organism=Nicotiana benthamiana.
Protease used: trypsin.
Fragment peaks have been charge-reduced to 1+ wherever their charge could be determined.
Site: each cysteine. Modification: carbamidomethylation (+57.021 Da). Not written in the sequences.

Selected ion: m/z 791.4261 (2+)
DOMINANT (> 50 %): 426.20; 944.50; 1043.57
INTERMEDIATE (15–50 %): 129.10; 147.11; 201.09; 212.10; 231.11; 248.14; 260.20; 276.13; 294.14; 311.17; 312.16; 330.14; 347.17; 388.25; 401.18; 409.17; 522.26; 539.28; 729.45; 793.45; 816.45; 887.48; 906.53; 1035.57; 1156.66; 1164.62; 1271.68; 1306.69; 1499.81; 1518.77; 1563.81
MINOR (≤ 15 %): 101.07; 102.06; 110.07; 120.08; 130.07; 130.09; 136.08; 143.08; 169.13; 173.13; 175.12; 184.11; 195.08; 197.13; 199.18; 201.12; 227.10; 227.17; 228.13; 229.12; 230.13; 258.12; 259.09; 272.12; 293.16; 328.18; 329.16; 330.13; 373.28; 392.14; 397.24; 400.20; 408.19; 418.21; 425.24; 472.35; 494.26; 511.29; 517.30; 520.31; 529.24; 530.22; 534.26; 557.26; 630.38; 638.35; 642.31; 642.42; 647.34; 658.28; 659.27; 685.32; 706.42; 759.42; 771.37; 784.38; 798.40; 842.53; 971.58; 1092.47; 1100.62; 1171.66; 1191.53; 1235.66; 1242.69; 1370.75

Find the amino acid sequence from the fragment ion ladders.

With a charge of 2+, the precursor at m/z 791.4261 amounts to 1580.838 Da as a neutral molecule.

y ions read from the C-terminal end; the starting point is water plus a proton (19.018):
y1 147.11: +128.09 = K
y2 260.20: +113.09 = L/I
y? 388.25: +128.05 = possibly Q, or A + G
y? 517.30: +129.05 = E
y? 630.38: +113.08 = L/I
y? 759.42: +129.04 = E
y? 816.45: +57.03 = G
y? 887.48: +71.03 = A
y? 944.50: +57.02 = G
y? 1043.57: +99.07 = V
y? 1156.66: +113.09 = L/I
y? 1271.68: +115.02 = D
y? 1370.75: +99.07 = V
Beyond the last y ion, up to the whole peptide (MH+): 211.09 = possibly N + P

Beginning at a proton (1.007), read the b ions from the N-terminus:
b2 212.10: +211.09 = possibly N + P
b3 311.17: +99.07 = V
b4 426.20: +115.03 = D
b5 539.28: +113.08 = L/I
b6 638.35: +99.07 = V

These steps get as far as <gap 211.09>VDLVGAGELE<gap 128.05>LK, leaving the gaps open. L = Leu or Ile.

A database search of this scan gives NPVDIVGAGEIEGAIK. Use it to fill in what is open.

211.09: NP, 211.096 by calculation
128.05: GA, 128.059 by calculation
Calculated mass 1580.841 Da; observed 1580.838 Da.

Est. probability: 0.99
Labelled peaks:
102.06  imm E
129.10  y1-H2O
130.09  y1-NH3
147.11  y1
169.13  internal PV-CO
184.11  a2
195.08  b2-NH3
197.13  internal PV
201.12  internal DI-CO
212.10  b2
228.13  internal VGA
229.12  internal DI
260.20  y2
293.16  b3-H2O
294.14  b3-NH3
311.17  b3
312.16  internal PVD
328.18  internal VDI
388.25  y4
408.19  b4-H2O
409.17  b4-NH3
425.24  internal PVDI
426.20  b4
511.29  a5
517.30  y5
522.26  b5-NH3
539.28  b5
630.38  y6
638.35  b6
759.42  y7
816.45  y8
887.48  y9
944.50  y10
1043.57  y11
1156.66  y12
1271.68  y13
1370.75  y14